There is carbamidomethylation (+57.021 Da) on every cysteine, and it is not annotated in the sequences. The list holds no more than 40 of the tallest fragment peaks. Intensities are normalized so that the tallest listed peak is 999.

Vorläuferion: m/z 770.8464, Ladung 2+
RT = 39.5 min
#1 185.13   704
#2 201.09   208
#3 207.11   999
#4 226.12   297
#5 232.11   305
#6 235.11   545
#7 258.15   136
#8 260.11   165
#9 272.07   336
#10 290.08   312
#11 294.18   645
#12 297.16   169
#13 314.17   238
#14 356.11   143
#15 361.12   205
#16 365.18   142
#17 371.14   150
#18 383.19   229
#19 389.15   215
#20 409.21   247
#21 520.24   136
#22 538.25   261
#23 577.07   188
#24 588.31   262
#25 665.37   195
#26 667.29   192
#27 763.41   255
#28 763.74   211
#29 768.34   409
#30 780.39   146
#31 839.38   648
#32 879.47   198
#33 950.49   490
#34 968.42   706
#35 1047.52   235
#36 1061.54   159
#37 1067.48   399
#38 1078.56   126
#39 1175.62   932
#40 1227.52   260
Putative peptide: LAECVEATEEDFK
Match confidence: 0.99
Formula: C65H101N15O26S | Calculated monoisotopic mass: 1539.6763 Da | Precursor error: +1.3 ppm | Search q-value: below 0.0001 | Residues the ladder does not order: L1-A2, F12-K13
Annotated peaks:
185.13  b2
294.18  y2
314.17  b3
361.12  int. AEC
371.14  int. ECV-H2O
389.15  int. ECV
409.21  y3
520.24  y4-H2O
538.25  y4
667.29  y5
768.34  y6
839.38  y7
968.42  y8
1067.48  y9
1227.52  y10
Probable co-eluting peptide: SFMPQAVDRYAQK, 2+, precursor 770.88. Ions: b2 235.11, y5 665.37, y6 780.39, y7 879.47, y9 1078.56, y10 1175.62

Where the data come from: Species: Leishmania mexicana MHOM/GT/2001/U1103. Conditions of this sample: strain: MHOM/GT/2001/U1103 Cas9 T7; material: flagellar skeletons (axonemes) of promastigotes; genotype: parental (Cas9 T7); extract: detergent- and salt-insoluble flagellar skeleton fraction. Digestion of the proteins employed trypsin. The mass spectrometer used was Q Exactive, with HCD as the fragmentation method.